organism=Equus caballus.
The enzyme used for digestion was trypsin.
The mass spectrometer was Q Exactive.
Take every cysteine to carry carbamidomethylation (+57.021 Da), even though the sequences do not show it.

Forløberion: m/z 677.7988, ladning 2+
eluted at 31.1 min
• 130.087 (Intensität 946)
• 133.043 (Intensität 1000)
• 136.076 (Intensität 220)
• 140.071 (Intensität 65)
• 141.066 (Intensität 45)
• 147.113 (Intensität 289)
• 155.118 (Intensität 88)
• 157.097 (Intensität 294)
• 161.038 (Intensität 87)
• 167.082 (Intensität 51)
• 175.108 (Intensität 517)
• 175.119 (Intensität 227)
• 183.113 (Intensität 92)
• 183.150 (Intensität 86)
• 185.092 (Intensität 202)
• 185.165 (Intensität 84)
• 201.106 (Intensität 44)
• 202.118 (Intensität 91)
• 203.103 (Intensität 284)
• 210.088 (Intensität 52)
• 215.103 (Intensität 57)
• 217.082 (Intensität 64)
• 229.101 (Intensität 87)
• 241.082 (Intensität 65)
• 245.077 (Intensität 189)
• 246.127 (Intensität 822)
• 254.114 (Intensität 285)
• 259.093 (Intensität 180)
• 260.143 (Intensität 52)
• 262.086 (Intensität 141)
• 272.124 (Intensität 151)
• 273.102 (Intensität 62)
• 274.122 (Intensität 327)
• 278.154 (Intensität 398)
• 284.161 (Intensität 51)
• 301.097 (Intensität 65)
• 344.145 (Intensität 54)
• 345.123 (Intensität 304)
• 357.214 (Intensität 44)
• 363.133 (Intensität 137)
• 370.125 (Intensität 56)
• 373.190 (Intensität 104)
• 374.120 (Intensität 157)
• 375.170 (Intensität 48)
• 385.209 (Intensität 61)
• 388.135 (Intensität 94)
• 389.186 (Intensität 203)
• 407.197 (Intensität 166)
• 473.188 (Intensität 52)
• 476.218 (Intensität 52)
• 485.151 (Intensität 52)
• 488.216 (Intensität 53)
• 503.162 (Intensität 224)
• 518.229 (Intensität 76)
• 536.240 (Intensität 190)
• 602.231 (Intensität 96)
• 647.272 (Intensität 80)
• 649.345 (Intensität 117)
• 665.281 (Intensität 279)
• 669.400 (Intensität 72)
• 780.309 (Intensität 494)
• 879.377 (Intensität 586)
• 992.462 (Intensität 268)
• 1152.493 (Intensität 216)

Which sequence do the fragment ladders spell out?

Since the precursor at m/z 677.7988 has charge 2+, its neutral mass is 1353.583 Da.

y series, read from the C-terminus, starting from water plus a proton (19.018):
y1 147.113: +128.095 = K
y2 278.154: +131.041 = M
y3 407.197: +129.043 = E
y4 536.240: +129.043 = E
y5 665.281: +129.041 = E
y6 780.309: +115.028 = D
y7 879.377: +99.068 = V
y8 992.462: +113.085 = L/I
y9 1152.493: +160.031 = C(+57.02)
Beyond the last y ion, up to the whole peptide (MH+): 202.10 = a mass that would fit A + M, or T + T

For the b series, read from the N-terminus and start from a proton (1.007):
b2 203.103: +202.096 = a mass that would fit A + M, or T + T
b3 363.133: +160.030 = C(+57.02)
b4 476.218: +113.085 = L/I

Putting the steps together: [202.096 Da]CLVDEEEMK. This is not a full sequence. Each L may be isoleucine.

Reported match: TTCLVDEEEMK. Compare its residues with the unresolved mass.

TT accounts for the 202.096 gap (calc. 202.095).
Its calculated mass is 1353.579 Da, and the precursor gives 1353.583.

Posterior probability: 99%
Assigned peaks:
m/z 147.11: y1
m/z 278.15: y2
m/z 407.20: y3
m/z 536.24: y4
m/z 665.28: y5
m/z 780.31: y6
m/z 879.38: y7
m/z 992.46: y8
m/z 1152.49: y9
m/z 203.10: b2
m/z 363.13: b3
m/z 476.22: b4
m/z 130.09: y1-NH3
m/z 260.14: y2-H2O
m/z 389.19: y3-H2O
m/z 518.23: y4-H2O
m/z 647.27: y5-H2O
m/z 488.22: y8-NH3++
m/z 185.09: b2-H2O
m/z 345.12: b3-H2O
m/z 175.11: a2
m/z 215.10: int(VD)
m/z 217.08: int(DE-CO)
m/z 241.08: int(EE-H2O)
m/z 245.08: int(DE)
m/z 246.13: int(CL-CO)
m/z 259.09: int(EE)
m/z 262.09: int(TC)
m/z 274.12: int(CL)
m/z 344.15: int(VDE)
m/z 370.13: int(EEE-H2O)
m/z 373.19: int(CLV)
m/z 374.12: int(DEE)
m/z 375.17: int(TCL)
m/z 388.14: int(EEE)
m/z 473.19: int(VDEE)
m/z 503.16: int(DEEE)
m/z 133.04: imm. C(cam)